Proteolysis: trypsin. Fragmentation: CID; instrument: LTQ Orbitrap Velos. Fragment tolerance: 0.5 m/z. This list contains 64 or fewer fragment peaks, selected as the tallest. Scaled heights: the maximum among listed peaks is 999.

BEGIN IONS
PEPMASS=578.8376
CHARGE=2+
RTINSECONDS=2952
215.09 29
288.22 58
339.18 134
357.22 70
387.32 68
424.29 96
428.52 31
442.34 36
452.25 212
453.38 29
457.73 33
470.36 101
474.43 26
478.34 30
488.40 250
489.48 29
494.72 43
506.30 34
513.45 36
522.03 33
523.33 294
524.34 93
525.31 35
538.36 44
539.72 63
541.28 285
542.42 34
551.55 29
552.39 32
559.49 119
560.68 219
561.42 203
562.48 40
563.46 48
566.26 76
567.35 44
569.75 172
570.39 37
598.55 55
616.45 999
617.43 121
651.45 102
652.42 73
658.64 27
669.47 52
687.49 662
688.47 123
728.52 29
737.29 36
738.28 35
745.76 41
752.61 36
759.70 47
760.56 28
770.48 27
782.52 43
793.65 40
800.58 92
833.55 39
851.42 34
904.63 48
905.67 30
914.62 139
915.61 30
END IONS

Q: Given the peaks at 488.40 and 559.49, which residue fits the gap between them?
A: A residue mass of 71.04, that of alanine (A), matches the observed gap of 71.09.

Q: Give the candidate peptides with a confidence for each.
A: ELNLAGATVLR (confidence 99%)

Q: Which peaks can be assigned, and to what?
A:
288.22 → y2
339.18 → b3-H2O
357.22 → b3
387.32 → y3
442.34 → a4
452.25 → b4-H2O
470.36 → b4
488.40 → y4
489.48 → y4 13C
523.33 → b5-H2O
541.28 → b5
559.49 → y5
569.75 → precursor-H2O 2+
616.45 → y6
617.43 → y6 13C
651.45 → b7-H2O
687.49 → y7
688.47 → y7 13C
770.48 → b8
782.52 → y8-H2O
800.58 → y8
914.62 → y9
915.61 → y9 13C

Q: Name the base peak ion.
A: At m/z 616.45: y6, corresponding to the last 6 residues (GATVLR), charge 1+.